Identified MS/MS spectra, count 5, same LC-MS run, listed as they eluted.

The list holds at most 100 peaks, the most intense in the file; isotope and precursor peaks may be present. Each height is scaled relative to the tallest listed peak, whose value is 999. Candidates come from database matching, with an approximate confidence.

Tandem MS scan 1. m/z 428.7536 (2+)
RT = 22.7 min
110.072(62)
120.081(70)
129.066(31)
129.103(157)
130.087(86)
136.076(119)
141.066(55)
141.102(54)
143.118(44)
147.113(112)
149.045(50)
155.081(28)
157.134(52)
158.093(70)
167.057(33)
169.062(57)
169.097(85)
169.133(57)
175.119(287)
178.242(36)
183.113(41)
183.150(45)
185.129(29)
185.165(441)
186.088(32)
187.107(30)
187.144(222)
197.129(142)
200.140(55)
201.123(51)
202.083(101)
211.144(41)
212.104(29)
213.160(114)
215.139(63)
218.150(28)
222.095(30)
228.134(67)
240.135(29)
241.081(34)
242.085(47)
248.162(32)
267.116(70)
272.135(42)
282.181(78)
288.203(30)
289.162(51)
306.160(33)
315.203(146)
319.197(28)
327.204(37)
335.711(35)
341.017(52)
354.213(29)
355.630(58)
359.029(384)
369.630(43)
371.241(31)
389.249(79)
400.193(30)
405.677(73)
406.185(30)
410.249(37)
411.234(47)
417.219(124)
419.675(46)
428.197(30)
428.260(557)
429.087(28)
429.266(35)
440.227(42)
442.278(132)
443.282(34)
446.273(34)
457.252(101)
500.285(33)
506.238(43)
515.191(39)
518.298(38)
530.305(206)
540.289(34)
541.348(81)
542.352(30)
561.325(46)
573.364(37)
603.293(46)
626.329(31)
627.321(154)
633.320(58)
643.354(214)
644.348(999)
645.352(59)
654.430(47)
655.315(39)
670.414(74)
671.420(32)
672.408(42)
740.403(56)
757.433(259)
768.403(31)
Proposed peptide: VLNLQNR (confident)
Calculated monoisotopic mass: 855.4926 Da | Cleavages seen: 6 of 6 | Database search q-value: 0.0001
Assignments:
| m/z | ion |
|---|---|
| 158.093 | y1-NH3 |
| 175.119 | y1 |
| 185.165 | a2 |
| 213.160 | b2 |
| 272.135 | y2-NH3 |
| 289.162 | y2 |
| 327.204 | b3 |
| 400.193 | y3-NH3 |
| 417.219 | y3 |
| 530.305 | y4 |
| 627.321 | y5-NH3 |
| 644.348 | y5 |
| 645.352 | y5 M+1 |
| 740.403 | y6-NH3 |
| 757.433 | y6 |

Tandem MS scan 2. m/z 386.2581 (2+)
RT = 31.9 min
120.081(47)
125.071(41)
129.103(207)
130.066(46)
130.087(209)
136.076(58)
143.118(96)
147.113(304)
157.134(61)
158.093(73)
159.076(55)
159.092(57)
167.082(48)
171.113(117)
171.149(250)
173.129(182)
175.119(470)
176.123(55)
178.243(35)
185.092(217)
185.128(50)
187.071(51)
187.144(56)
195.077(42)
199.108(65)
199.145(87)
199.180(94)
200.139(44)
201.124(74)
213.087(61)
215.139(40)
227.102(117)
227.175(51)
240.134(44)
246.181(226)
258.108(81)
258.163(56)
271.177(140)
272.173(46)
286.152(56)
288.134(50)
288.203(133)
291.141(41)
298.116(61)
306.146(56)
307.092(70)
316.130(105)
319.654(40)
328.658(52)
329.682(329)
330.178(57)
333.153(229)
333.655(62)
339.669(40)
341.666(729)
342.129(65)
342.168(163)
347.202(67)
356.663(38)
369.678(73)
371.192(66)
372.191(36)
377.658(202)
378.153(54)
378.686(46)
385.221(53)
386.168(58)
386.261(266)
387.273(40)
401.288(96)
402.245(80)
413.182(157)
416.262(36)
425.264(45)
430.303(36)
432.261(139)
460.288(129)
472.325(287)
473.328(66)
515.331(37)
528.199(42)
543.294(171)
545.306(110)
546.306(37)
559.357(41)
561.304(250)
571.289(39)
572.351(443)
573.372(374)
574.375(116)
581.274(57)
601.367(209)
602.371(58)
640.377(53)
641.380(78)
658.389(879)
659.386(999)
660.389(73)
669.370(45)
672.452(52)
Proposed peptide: VVLLTAR (fairly confident)
Calculated monoisotopic mass: 770.5014 Da | Cleavages seen: 4 of 6 | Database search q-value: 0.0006
Assignments:
| m/z | ion |
|---|---|
| 158.093 | y1-NH3 |
| 171.149 | a2 |
| 175.119 | y1 |
| 176.123 | y1 M+1 |
| 199.145 | b2 |
| 330.178 | y3-NH3 |
| 347.202 | y3 |
| 386.261 | precursor++ |
| 460.288 | y4 |
| 573.372 | y5 |
| 574.375 | y5 M+1 |
Looks chimeric with: LSGINIR (2+), giving b2 201.124, y2 288.203, y3 402.245, y4 515.331, y5 572.351, y6 659.386

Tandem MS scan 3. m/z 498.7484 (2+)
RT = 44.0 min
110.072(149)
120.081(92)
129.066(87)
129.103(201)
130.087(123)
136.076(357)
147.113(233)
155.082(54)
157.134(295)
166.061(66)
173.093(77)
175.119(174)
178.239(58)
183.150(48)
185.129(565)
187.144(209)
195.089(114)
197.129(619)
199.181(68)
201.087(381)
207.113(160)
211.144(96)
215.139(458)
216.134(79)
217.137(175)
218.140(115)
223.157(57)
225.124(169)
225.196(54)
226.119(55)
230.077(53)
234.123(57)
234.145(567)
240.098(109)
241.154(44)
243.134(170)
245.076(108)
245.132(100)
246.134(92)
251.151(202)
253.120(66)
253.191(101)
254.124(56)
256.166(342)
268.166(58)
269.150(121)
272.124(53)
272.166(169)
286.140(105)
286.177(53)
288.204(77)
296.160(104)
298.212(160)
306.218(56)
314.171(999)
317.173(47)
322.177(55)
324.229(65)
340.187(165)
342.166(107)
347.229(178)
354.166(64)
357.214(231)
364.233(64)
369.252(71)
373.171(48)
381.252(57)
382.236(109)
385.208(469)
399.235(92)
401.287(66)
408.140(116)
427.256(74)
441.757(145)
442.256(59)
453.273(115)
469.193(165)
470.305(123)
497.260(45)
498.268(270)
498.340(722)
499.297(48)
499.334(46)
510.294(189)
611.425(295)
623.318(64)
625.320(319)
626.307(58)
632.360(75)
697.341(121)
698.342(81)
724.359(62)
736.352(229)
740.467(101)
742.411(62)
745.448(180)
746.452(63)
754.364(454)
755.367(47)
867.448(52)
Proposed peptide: ELEDYISK (confident)
Calculated monoisotopic mass: 995.4811 Da | Cleavages seen: 7 of 7 | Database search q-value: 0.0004
Assignments:
| m/z | ion |
|---|---|
| 129.103 | y1-H2O |
| 130.087 | y1-NH3 |
| 136.076 | imm. Y |
| 147.113 | y1 |
| 215.139 | a2 |
| 216.134 | y2-H2O |
| 225.124 | b2-H2O |
| 234.145 | y2 |
| 243.134 | b2 |
| 347.229 | y3 |
| 354.166 | b3-H2O |
| 408.140 | internal-EDY |
| 469.193 | b4-H2O |
| 510.294 | y4 |
| 625.320 | y5 |
| 736.352 | y6-H2O |
| 754.364 | y6 |
| 755.367 | y6 M+1 |
| 867.448 | y7 |

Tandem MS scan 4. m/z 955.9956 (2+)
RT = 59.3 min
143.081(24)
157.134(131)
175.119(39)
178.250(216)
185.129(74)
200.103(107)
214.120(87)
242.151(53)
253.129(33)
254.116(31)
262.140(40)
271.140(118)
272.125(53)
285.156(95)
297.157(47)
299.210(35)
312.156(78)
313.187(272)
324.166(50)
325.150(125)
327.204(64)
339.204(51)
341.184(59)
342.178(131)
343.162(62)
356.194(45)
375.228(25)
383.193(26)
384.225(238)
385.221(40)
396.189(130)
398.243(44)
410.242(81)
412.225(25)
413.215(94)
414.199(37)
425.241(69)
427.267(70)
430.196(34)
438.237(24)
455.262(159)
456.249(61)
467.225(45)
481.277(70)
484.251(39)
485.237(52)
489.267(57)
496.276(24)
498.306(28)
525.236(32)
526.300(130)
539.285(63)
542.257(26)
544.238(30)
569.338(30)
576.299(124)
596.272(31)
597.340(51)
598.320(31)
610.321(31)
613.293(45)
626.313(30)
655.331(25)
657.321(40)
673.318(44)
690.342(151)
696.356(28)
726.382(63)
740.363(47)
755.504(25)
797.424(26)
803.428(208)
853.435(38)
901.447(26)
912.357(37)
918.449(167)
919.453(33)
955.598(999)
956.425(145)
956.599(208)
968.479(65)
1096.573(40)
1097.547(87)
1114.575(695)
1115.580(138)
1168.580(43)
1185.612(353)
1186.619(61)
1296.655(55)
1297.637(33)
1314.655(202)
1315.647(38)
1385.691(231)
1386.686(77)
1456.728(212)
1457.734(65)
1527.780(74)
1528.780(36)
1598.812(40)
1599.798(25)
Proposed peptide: AIQAAAAEAPVDLNSNLDK (confident)
Calculated monoisotopic mass: 1909.9745 Da | Cleavages seen: 15 of 18 | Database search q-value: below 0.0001
Assignments:
| m/z | ion |
|---|---|
| 143.081 | internal-AA |
| 157.134 | a2 |
| 185.129 | b2 |
| 200.103 | internal-QA |
| 214.120 | internal-AAA |
| 242.151 | internal-IQ |
| 254.116 | internal-AAE-H2O |
| 262.140 | y2 |
| 271.140 | internal-QAA |
| 272.125 | internal-AAE |
| 285.156 | internal-AAAA |
| 312.156 | internal-PVD |
| 313.187 | b3 |
| 342.178 | internal-QAAA |
| 343.162 | internal-DLN |
| 375.228 | y3 |
| 383.193 | internal-APVD |
| 384.225 | b4 |
| 425.241 | internal-PVDL |
| 427.267 | a5 |
| 430.196 | internal-DLNS |
| 438.237 | b5-NH3 |
| 455.262 | b5 |
| 489.267 | y4 |
| 498.306 | a6 |
| 526.300 | b6 |
| 539.285 | internal-PVDLN |
| 569.338 | a7 |
| 576.299 | y5 |
| 597.340 | b7 |
| 626.313 | internal-PVDLNS |
| 673.318 | y6-NH3 |
| 690.342 | y6 |
| 726.382 | b8 |
| 797.424 | b9 |
| 803.428 | y7 |
| 918.449 | y8 |
| 919.453 | y8 M+1 |
| 1096.573 | y10-H2O |
| 1097.547 | y10-NH3 |
| 1114.575 | y10 |
| 1115.580 | y10 M+1 |
| 1168.580 | y11-NH3 |
| 1185.612 | y11 |
| 1186.619 | y11 M+1 |
| 1296.655 | y12-H2O |
| 1297.637 | y12-NH3 |
| 1314.655 | y12 |
| 1385.691 | y13 |
| 1386.686 | y13 M+1 |
| 1456.728 | y14 |
| 1457.734 | y14 M+1 |
| 1527.780 | y15 |
| 1528.780 | y15 M+1 |
| 1598.812 | y16 |

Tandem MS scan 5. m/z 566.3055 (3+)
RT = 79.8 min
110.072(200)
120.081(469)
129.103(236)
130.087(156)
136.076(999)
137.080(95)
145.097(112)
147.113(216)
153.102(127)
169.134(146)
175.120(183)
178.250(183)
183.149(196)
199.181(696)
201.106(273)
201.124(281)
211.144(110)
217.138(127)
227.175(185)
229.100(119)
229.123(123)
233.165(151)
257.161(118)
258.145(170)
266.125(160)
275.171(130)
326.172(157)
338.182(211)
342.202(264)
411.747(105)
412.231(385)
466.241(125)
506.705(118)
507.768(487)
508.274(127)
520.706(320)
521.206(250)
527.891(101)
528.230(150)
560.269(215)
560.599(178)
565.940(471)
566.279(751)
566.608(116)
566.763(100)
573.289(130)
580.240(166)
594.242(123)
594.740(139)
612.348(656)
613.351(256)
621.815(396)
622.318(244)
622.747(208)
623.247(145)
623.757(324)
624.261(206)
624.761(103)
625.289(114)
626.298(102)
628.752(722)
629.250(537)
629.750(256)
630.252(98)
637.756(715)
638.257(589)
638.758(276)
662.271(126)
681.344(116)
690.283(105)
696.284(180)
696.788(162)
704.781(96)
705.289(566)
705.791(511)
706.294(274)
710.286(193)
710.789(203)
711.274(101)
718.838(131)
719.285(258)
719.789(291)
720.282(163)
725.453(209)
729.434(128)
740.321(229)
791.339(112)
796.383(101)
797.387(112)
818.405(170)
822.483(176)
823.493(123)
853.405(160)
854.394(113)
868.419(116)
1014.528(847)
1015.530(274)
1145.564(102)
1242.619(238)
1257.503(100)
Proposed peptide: IIDLPMPVHYELEK (confident)
Calculated monoisotopic mass: 1695.8906 Da | Cleavages seen: 8 of 13 | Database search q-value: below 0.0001
Assignments:
| m/z | ion |
|---|---|
| 110.072 | imm. H |
| 129.103 | y1-H2O |
| 130.087 | y1-NH3 |
| 136.076 | imm. Y |
| 137.080 | imm. Y M+1 |
| 147.113 | y1 |
| 199.181 | a2 |
| 227.175 | b2 |
| 258.145 | y2-H2O |
| 326.172 | internal-DLP |
| 342.202 | b3 |
| 507.768 | y8++ |
| 508.274 | y8++ M+1 |
| 573.289 | y9++ |
| 621.815 | y10++ |
| 622.318 | y10++ M+1 |
| 626.298 | internal-PVHYE |
| 681.344 | y5 |
| 818.405 | y6 |
| 1014.528 | y8 |
| 1015.530 | y8 M+1 |
| 1145.564 | y9 |
| 1242.619 | y10 |

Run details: The biological material was derived from Moorella thermoacetica ATCC 39073. Conditions of this sample: strain: ATCC 39073. enzyme=trypsin. Run on Orbitrap Fusion Lumos, fragmented with HCD.